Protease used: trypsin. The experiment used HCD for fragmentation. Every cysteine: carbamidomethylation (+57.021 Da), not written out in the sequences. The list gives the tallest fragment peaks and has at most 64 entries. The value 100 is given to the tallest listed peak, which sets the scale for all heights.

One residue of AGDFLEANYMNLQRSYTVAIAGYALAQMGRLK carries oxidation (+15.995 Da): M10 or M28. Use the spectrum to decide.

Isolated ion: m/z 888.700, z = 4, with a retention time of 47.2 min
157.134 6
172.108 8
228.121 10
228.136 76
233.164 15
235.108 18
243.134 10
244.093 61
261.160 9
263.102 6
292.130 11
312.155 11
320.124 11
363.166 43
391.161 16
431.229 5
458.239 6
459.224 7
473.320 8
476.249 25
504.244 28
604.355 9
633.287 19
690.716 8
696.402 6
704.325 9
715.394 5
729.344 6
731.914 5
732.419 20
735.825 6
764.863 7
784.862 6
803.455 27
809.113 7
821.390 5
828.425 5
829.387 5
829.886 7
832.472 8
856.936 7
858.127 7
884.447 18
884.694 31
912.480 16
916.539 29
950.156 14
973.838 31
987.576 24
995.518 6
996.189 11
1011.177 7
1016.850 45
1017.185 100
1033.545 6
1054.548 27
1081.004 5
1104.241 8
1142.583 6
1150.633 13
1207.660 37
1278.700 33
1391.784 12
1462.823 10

M10 carries the modification: AGDFLEANYM[Oxidation]NLQRSYTVAIAGYALAQMGRLK. Compatible with y8 at 916.539, y11 at 1207.660 and y12 at 1278.700: M10. Not compatible: M28.

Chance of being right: 99%
Peaks accounted for: internal NL at 228.136; internal FL-CO at 233.164; internal YA at 235.108; internal LE at 243.134; b3 at 244.093; internal FL at 261.160; internal DF at 263.102; internal AGY at 292.130; internal GDF at 320.124; a4 at 363.166; b4 at 391.161; y4 at 473.320; a5 at 476.249; b5 at 504.244; y5 at 604.355; b6 at 633.287; y13 2+ at 696.402; b7 at 704.325; y6-NH3 at 715.394; y14 2+ at 731.914; y6 at 732.419; y7 at 803.455; precursor-NH3 4+ at 884.447; precursor-NH3 4+ M+1 at 884.694; y8 at 916.539; y25 3+ at 950.156; y26 3+ at 973.838; y9 at 987.576; y27 3+ at 1016.850; y27 3+ M+1 at 1017.185; y28 3+ at 1054.548; b19 2+ at 1081.004; y10 at 1150.633; y11 at 1207.660; y12 at 1278.700; y13 at 1391.784; y14 at 1462.823